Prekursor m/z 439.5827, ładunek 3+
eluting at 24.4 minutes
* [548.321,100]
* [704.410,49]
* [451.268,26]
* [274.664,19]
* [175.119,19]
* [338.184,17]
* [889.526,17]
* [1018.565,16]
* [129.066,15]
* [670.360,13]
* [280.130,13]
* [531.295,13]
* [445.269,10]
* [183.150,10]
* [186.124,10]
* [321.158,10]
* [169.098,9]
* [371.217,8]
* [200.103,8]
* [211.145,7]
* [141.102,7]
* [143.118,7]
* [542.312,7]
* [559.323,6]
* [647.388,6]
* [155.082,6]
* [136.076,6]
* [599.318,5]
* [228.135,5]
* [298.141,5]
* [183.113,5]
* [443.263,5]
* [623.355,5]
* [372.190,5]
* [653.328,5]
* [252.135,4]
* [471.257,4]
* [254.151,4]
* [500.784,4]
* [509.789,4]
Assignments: y4+ = 548.321, y6+ = 704.410, y3+ = 451.268, y4++ = 274.664, y1+ = 175.119, y2+ = 338.184, y7+ = 889.526, y8+ = 1018.565, b2+ = 129.066, b7+ = 670.360, y4-NH3+ = 531.295, y7++ = 445.269, int(PL-CO) = 183.150, y2-NH3+ = 321.158, b3+ = 200.103, int(PL) = 211.145, y9++ = 559.323, y5+ = 647.388, Imm-Y = 136.076, int(GAV) = 228.135, y11++ = 623.355, int(EK(cam)G) = 372.190, b7-NH3+ = 653.328, int(VEK(cam)G) = 471.257, int(GVP) = 254.151, y8-H2O++ = 500.784, y8++ = 509.789
Putative IDs:
1) AGAVEK(cam)GVPLYR (prob. 90%)
Chemical formula: C59H97N17O17 | Theoretical neutral mass: 1315.7248 Da | Share of listed intensity explained: 81% | Backbone bonds with an ion: 11 of 11 | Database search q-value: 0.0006 | Measured neutral mass: 1315.726 Da | Order not fixed by the main ion series: none

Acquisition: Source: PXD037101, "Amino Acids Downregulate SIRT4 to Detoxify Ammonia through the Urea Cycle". The origin of the sample is Mus musculus. Sample conditions: material: liver; extract: carbamyl-lysine peptide immunoenrichment. Digestion protease: trypsin. The mass spectrometer used was Orbitrap Fusion Lumos, with HCD as the fragmentation method.